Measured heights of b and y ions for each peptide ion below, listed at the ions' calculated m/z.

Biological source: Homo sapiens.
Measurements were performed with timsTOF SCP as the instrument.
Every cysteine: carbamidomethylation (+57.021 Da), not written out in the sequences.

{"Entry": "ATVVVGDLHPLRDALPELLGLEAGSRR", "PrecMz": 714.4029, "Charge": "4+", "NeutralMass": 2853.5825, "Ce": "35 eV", "Mz": [272.160, 273.659, 338.180, 371.229, 423.233, 446.748, 470.297, 479.775, 527.319, 546.311, 600.838, 649.365, 675.353, 705.907, 788.437, 892.489, 1005.573], "RelativeIntensity": [585, 688, 648, 864, 347, 1000, 335, 727, 506, 210, 233, 795, 210, 619, 199, 420, 318], "label": ["b_3", "y_5^2", "y_6^2", "b_4", "y_8^2", "b_9^2", "b_5", "y_9^2", "b_6", "y_5", "y_11^2", "y_12^2", "y_6", "y_13^2", "y_7", "b_9", "b_19^2"]}

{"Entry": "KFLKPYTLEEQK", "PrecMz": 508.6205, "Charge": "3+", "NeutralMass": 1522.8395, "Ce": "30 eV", "Mz": [275.171, 389.255, 404.214, 504.256, 517.350, 533.257, 560.824, 568.303, 624.845, 625.345, 646.341, 698.380, 747.388, 777.466, 910.452, 991.598, 1007.504], "RelativeIntensity": [567, 371, 395, 486, 95, 457, 1000, 471, 414, 495, 495, 452, 538, 481, 148, 267, 490], "label": ["y_2", "b_3", "y_3", "y_8^2", "b_4", "y_4", "b_9^2", "y_9^2", "y_10^2", "b_10^2", "y_5", "y_11^2", "y_6", "b_6", "y_7", "b_8", "y_8"]}

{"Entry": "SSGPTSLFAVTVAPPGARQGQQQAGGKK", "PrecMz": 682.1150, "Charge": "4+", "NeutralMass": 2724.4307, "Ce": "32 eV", "Mz": [430.193, 517.225, 588.346, 593.326, 630.309, 705.882, 754.408, 777.378, 789.927, 839.461, 848.415, 889.985, 947.483, 1048.531, 1218.636], "RelativeIntensity": [505, 365, 286, 432, 57, 464, 1000, 354, 349, 417, 151, 411, 344, 453, 281], "label": ["b_5", "b_6", "y_6", "y_11^2", "b_7", "y_14^2", "y_15^2", "b_8", "y_16^2", "y_17^2", "b_9", "y_18^2", "b_10", "b_11", "b_13"]}

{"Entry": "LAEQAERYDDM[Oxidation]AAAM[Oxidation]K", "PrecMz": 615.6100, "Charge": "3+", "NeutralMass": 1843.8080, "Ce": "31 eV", "Mz": [294.148, 314.171, 327.651, 365.185, 385.165, 436.222, 442.230, 507.260, 513.267, 596.267, 602.260, 642.309, 654.295, 666.782, 669.785, 702.300, 705.304, 740.822, 766.329, 769.322, 798.410, 830.851, 866.369, 884.349, 961.474, 1076.501], "RelativeIntensity": [1000, 546, 652, 179, 488, 947, 377, 478, 362, 449, 526, 333, 280, 377, 599, 826, 285, 609, 855, 348, 338, 551, 594, 449, 145, 425], "label": ["y_2", "b_3", "y_6^2", "y_3", "y_7^2", "y_4", "b_4", "y_5", "b_5", "b_10^2", "y_10^2", "b_6", "y_6", "y_11^2", "b_11^2", "y_12^2", "b_12^2", "b_13^2", "y_13^2", "y_7", "b_7", "y_14^2", "y_15^2", "y_8", "b_8", "b_9"]}